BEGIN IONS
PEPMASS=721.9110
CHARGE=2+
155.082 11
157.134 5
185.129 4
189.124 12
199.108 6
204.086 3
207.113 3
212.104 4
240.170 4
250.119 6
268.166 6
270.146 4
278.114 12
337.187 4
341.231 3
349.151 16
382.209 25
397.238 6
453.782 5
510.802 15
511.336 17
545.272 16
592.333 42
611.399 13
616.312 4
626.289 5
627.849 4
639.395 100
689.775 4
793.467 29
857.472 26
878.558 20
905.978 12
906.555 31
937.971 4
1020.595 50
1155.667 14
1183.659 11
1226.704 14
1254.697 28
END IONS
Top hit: LARVAQPGINYALG (0.99)
Formula: C65H107N19O18
Monoisotopic mass: 1441.8041 Da
Precursor mass error: +2.3 ppm
Explained intensity: 87%
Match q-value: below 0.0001
From protein: Beta-1,4-glucuronyltransferase 1 (B4gat1, Q8BWP8)
Residues: 189-202
Protein's organism: Mus musculus
Residues the ladder does not order: L1-A2, V4-A5, P7-G8, L13-G14
Peak labels:
  189.124 y2
  185.129 b2
  341.231 b3
  511.336 b5
  639.395 b6
  793.467 b8
  397.238 b8^2
  906.555 b9
  453.782 b9^2
  1020.595 b10
  510.802 b10^2
  1183.659 b11
  592.333 b11^2
  1254.697 b12
  627.849 b12^2
  157.134 a2
  611.399 a6
  878.558 a9
  1155.667 a11
  1226.704 a12
  155.082 internal PG
  250.119 internal NY-CO
  268.166 internal PGI
  278.114 internal NY
  349.151 internal NYA
  382.209 internal PGIN
  545.272 internal PGINY
  616.312 internal PGINYA

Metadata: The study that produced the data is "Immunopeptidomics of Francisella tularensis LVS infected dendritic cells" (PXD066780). Enzyme: none (no digestion step). Recorded on Q Exactive.